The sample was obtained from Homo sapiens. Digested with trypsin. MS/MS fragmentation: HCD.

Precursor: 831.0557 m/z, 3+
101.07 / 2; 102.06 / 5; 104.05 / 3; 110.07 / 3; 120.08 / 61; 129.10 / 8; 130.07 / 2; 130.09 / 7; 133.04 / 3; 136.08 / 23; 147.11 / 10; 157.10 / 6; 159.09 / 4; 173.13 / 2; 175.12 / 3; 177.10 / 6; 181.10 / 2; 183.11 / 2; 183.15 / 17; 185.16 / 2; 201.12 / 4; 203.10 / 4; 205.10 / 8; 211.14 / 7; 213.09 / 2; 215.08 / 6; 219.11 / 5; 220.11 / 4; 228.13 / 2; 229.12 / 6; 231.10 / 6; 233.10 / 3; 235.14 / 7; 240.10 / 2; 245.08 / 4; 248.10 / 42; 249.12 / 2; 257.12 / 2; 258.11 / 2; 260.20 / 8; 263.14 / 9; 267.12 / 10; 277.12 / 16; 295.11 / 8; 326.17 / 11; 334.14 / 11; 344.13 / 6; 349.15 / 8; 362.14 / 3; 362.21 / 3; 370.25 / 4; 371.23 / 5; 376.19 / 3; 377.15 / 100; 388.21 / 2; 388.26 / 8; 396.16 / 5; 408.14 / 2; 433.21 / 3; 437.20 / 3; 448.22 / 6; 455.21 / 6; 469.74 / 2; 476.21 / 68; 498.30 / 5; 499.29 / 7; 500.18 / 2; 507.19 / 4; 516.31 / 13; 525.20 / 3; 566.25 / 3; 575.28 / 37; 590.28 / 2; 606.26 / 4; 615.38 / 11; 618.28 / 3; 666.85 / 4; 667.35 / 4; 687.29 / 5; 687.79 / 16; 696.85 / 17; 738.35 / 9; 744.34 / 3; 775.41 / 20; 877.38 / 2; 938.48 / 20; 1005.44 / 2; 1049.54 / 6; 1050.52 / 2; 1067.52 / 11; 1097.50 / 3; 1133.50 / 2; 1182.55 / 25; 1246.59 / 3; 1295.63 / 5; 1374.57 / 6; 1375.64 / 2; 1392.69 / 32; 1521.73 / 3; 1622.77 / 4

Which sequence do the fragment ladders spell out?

Since the precursor at m/z 831.0557 has charge 3+, its neutral mass is 2490.145 Da.

y ions, from the C-terminus, starting at water plus a proton (19.018):
y1 147.11: +128.09 = K
y2 260.20: +113.09 = L/I
y3 388.26: +128.06 = Q
y4 516.31: +128.05 = Q
y5 615.38: +99.07 = V
y6 775.41: +160.03 = C(+57.02)
y7 938.48: +163.07 = Y
y8 1067.52: +129.04 = E
y9 1182.55: +115.03 = D
y10 1295.63: +113.08 = L/I
y11 1392.69: +97.06 = P
y12 1521.73: +129.04 = E
y13 1622.77: +101.04 = T
Last y -> MH+ (whole peptide): 868.38 = residues not identified by this step

With a proton (1.007) as the starting point, the b ladder from the N-terminus reads:
b? 248.10: +247.09 = residues not identified by this step
b? 377.15: +129.05 = E
b? 476.21: +99.06 = V
b? 575.28: +99.07 = V
b? 738.35: +163.07 = Y

Given the precursor mass, the b ion at 738.35 and the y ion at 1622.77 break bonds that are 131.04 apart: M

Together the steps give <gap 247.09>EVVYMTEPLDEYC[Carbamidomethyl]VQQLK, with each open stretch written as its mass. L is written for L/I.

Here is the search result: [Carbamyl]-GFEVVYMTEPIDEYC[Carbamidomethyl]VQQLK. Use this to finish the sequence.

The gap of 247.09 is [Carbamyl]-GF, calculated 247.096.
Total: 2490.145 Da calculated, 2490.145 Da from the precursor.

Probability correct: 99%
Peak labels:
- 377.15: b3
- 476.21: b4
- 120.08: Imm-F
- 248.10: b2
- 575.28: b5
- 1392.69: y11
- 1182.55: y9
- 136.08: Imm-Y
- 775.41: y6
- 938.48: y7
- 696.85: y11^2+
- 183.15: PI-28 internal
- 277.12: FE internal
- 516.31: y4
- 326.17: PID internal
- 615.38: y5
- 1067.52: y8
- 147.11: y1
- 267.12: YM-28 internal
- 738.35: b6
- 263.14: VY internal
- 129.10: y1-18
- 260.20: y2
- 295.11: YM internal
- 388.26: y3
- 349.15: a3
- 130.09: y1-17
- 211.14: PI internal
- 499.29: y4-17
- 235.14: VY-28 internal
- 229.12: EV internal
- 448.22: a4
- 231.10: TE internal
- 215.08: MT-18 internal
- 455.21: EPID internal
- 344.13: MTE-18 internal
- 1295.63: y10
- 498.30: y4-18
- 102.06: Imm-E
- 371.23: y3-17
- 396.16: YMT internal
- 245.08: DE internal
- 370.25: y3-18
- 201.12: EV-28 internal
- 220.11: a2
- 1622.77: y13
- 203.10: TE-28 internal
- 362.21: VVY internal
- 525.20: YMTE internal
- 104.05: Imm-M
- 376.19: FEV internal
- 1521.73: y12
- 362.14: MTE internal
- 133.04: Imm-C(cam)
- 233.10: MT internal
- 618.28: PIDEY internal
- 213.09: TE-18 internal
- 228.13: VQ internal
- 388.21: y6^2+
- 257.12: QQ internal
- 249.12: FE-28 internal
- 101.07: Imm-Q
- 408.14: DEY internal
- 469.74: y7^2+